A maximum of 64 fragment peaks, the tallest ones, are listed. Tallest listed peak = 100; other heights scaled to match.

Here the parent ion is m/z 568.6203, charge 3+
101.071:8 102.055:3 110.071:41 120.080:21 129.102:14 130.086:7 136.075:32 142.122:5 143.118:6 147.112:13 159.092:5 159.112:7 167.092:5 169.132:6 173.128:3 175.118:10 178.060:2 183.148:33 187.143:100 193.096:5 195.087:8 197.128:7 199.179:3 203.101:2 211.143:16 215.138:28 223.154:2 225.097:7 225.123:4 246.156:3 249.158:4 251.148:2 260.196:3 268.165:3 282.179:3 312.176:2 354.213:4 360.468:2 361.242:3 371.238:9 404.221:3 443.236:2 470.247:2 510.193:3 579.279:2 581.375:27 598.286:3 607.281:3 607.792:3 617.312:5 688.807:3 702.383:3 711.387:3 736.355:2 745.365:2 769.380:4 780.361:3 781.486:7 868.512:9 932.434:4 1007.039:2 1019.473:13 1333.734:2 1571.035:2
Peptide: TLIYGHSYGGYMTLK (prob. 0.99)
Mods: none
Chemical formula: C79H118N18O22S
Precursor mass error: +0.1 ppm
Source protein: Dap2 protein (DASC09_000750, A0AAV5QEB6)
Residues: 740-754
Stretches of unproven order: T1-L2, G5-H6, G9-M12
Explained peaks: 110.071 (immonium H), 129.102 (y1-H2O+), 130.086 (y1-NH3+), 136.075 (immonium Y), 147.112 (y1+), 167.092 (int GH-CO), 187.143 (a2+), 195.087 (int GH), 197.128 (b2-H2O+), 215.138 (b2+), 225.097 (int HS), 260.196 (y2+), 361.242 (y3+), 598.286 (y11-H2O++), 607.281 (y11++), 688.807 (y12++), 736.355 (y13-H2O++), 745.365 (y13++), 769.380 (y7+), 932.434 (y8+), 1019.473 (y9+)

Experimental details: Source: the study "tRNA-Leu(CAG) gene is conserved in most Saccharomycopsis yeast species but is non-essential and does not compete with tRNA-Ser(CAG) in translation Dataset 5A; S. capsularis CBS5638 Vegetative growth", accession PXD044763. Sample source (organism): Saccharomycopsis capsularis. Recorded for this sample: strain: CBS5638; material: cells; time: 3 days (vegetative growth); medium: YPD agar. The protease here was trypsin. The instrument used was Q Exactive. These are deconvoluted peaks, so an ion of higher charge, the precursor included, can appear at its 1+ m/z.